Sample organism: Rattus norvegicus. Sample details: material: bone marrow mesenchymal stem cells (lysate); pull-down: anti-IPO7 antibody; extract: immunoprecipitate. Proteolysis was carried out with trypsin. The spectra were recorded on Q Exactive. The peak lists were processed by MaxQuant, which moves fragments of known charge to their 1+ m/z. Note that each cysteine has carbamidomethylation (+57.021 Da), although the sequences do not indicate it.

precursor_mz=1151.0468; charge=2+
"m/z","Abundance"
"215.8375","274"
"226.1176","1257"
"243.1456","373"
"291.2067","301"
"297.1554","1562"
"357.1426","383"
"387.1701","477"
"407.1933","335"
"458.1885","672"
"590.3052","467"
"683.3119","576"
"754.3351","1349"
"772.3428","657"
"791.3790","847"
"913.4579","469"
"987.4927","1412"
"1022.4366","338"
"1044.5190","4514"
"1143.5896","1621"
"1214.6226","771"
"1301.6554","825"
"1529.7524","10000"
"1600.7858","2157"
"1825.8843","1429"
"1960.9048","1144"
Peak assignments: 226.1176 = internal PQ | 297.1554 = internal PQA | 357.1426 = b4-H2O | 387.1701 = internal APMS | 458.1885 = b5-H2O | 590.3052 = y6 | 754.3351 = b8-H2O | 772.3428 = b8 | 791.3790 = y9 | 913.4579 = y20^2 | 987.4927 = y11 | 1044.5190 = y12 | 1143.5896 = y13 | 1214.6226 = y14 | 1301.6554 = y15 | 1529.7524 = y17 | 1600.7858 = y18 | 1825.8843 = y20
Assignment: TGSETPQAPMSAVGPVSGGPGGFGR, 0.90
Modifications: none | Chemical formula: C97H153N29O34S | Explained intensity: 90% | Bonds covered: 10 of 24 | Source protein: Paraspeckle component 1 (Pspc1, Q4KLH4) | Position in protein: 482-506 | Residues whose order the peaks leave open: T1-T5, P6-Q7, P9-M10, P15-V16, S17-G19, P20-R25